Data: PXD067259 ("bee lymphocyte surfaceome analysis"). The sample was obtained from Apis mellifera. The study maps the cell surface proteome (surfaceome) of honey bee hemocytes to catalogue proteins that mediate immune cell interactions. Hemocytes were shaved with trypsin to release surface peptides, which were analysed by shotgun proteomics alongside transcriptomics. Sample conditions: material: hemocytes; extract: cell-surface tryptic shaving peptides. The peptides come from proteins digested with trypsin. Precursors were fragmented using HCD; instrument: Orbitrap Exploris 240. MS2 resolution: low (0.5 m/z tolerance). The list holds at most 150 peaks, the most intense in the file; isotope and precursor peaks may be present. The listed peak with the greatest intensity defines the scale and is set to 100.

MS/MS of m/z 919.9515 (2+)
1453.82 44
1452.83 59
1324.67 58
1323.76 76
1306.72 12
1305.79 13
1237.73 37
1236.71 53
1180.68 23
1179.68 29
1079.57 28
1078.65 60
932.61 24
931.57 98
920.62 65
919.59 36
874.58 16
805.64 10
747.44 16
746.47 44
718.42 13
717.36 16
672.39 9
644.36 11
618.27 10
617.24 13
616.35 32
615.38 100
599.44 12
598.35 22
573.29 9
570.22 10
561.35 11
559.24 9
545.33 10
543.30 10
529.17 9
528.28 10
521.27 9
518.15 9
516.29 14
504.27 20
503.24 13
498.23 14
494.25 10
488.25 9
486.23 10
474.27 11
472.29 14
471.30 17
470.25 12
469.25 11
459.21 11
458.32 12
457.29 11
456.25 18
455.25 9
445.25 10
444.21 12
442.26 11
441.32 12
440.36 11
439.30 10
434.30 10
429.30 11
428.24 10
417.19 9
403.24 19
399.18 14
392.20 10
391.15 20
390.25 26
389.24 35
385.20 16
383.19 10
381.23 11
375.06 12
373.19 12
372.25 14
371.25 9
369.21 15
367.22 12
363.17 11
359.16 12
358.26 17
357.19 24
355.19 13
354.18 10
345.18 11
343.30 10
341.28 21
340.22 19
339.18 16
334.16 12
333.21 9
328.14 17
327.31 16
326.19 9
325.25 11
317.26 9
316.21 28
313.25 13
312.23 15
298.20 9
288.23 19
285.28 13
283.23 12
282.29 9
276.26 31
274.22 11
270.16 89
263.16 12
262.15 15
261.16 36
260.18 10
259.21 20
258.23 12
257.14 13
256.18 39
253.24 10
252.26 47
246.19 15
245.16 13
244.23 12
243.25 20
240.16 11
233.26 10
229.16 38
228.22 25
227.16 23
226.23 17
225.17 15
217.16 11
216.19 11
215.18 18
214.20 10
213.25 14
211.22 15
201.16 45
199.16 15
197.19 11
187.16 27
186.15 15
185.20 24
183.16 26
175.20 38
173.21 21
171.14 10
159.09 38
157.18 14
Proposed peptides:
1) ISSVESGTFGQMPELTR (0.99)
Modified residues: none; Mass error: +0.2 ppm; Intensity explained: 39%; Backbone bonds with an ion: 14 of 16; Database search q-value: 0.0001; Species: Apis mellifera; Observed mass: 1837.888 Da; Order taken from the database: I1-S2, P13-E14
Peak assignments: 615.38 y5, 931.57 y8, 270.16 b3-18, 1323.76 y12, 1078.65 y9, 1452.83 y13, 1324.67 y12+i, 1236.71 y11, 201.16 b2, 746.47 y6, 1453.82 y13+i, 175.20 y1, 1237.73 y11+i, 389.24 y3, 616.35 y5+i, 276.26 y2, 1179.68 y10, 1079.57 y9+i, 183.16 b2-18, 932.61 y8+i, 1180.68 y10+i, 173.21 a2, 259.21 y2-17, 288.23 b3, 747.44 y6+i, 874.58 y7, 369.21 b4-18, 516.29 b5, 157.18 y1-18